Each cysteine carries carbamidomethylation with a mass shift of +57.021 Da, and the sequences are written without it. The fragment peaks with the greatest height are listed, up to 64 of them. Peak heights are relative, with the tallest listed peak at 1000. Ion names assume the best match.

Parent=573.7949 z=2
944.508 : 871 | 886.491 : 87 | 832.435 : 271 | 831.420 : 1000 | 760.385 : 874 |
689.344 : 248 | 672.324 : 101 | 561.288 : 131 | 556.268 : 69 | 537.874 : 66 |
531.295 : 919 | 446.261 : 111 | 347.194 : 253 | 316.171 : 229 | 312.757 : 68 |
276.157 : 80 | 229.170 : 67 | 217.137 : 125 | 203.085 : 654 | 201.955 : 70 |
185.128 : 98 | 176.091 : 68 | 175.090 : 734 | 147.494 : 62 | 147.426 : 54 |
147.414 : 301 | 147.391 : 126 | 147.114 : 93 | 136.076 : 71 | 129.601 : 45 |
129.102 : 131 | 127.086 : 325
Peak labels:
147.114 → y_1
276.157 → y_2
347.194 → y_3
446.261 → y_4
561.288 → y_5
689.344 → y_6
760.385 → y_7
831.420 → y_8
944.508 → y_9
203.085 → b_2
316.171 → b_3
129.102 → y_1-H2O
672.324 → y_6-NH3
175.090 → a_2
185.128 → internal LA
176.091 → a_2 isotope
First choice: AMLAAQDVAEK 99%
PTMs: none | Chemical formula: C48H83N13O17S | Calculated mass: 1145.5751 Da | Precursor mass error: +0.2 ppm | Bonds covered: 9 of 10 | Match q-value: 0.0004 | Observed mass: 1145.575 Da

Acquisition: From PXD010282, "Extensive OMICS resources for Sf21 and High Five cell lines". The study covers Spodoptera frugiperda and Trichoplusia ni. Experimental condition: strain: High Five; material: cells; extract: tryptic peptides, high pH reversed-phase prefractionated; method: MaxQuant Andromeda peak list, HCD FTMS. Protease: trypsin. Fragment peaks have been charge-reduced to 1+ wherever their charge could be determined.